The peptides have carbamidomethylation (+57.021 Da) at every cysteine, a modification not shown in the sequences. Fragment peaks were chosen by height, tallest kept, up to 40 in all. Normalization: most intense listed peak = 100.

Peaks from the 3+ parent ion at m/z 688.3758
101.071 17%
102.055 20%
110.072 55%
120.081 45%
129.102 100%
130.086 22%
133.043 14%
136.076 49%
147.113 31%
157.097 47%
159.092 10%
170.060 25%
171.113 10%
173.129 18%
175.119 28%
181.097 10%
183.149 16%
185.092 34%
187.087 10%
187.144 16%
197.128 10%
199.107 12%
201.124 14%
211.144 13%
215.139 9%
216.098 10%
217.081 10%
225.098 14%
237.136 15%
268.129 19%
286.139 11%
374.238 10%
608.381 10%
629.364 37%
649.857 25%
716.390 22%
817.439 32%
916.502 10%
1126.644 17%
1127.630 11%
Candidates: {"SPTLSQVHSPLVTSPSANLK": "90%"}
Theoretical neutral mass: 2062.1059 Da | Error: -0.1 ppm | Bonds covered: 9 of 19
Matched peaks:
129.10,y1-H2O
110.07,immonium H
157.10,a2
629.36,y6
185.09,b2
817.44,y8
147.11,y1
716.39,y7
130.09,y1-NH3
268.13,b3-H2O
1126.64,y11
101.07,immonium Q
286.14,b3
916.50,y9
374.24,y3

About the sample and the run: Organism(s): Homo sapiens. Recorded for this sample: strain: ZR-75-1; material: cultured breast cancer cells; health: breast carcinoma cell line; method: label-free LC-MS/MS, Q Exactive. Proteins were cut into peptides with trypsin. Acquired with HCD fragmentation.